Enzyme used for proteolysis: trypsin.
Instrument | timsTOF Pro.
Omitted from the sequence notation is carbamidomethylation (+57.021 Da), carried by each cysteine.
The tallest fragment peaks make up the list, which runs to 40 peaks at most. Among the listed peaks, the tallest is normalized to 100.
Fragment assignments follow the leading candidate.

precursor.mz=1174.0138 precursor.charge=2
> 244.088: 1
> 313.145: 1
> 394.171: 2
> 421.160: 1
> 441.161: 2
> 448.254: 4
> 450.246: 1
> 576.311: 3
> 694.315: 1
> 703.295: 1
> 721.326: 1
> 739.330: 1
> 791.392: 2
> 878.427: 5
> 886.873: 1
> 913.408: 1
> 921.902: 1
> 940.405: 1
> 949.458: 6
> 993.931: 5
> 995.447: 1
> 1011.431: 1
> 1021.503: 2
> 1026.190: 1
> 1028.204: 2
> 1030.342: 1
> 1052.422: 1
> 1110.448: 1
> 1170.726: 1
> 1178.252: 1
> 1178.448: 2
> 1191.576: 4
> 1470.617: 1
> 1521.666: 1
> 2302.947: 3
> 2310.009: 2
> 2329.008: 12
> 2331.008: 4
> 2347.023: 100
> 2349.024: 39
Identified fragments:
b3-H2O	244.088
y4	448.254
y5	576.311
b8-H2O	721.326
b8	739.330
y7	791.392
y8	878.427
y18-NH3^2	913.408
y18^2	921.902
b10	940.405
y9	949.458
y20^2	993.931
y12	1191.576
y15	1521.666
p	2347.023
Possible peptides:
- SSSVSGAYSNSEGNAASQSQATTR | 90%
Mods: none
Molecular formula: C91H147N31O42
Mass error: -8.1 ppm
Explained intensity: 61%
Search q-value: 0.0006
From protein: Fibroin 2A (A0A8K1SRZ6)
Observed mass: 2346.013 Da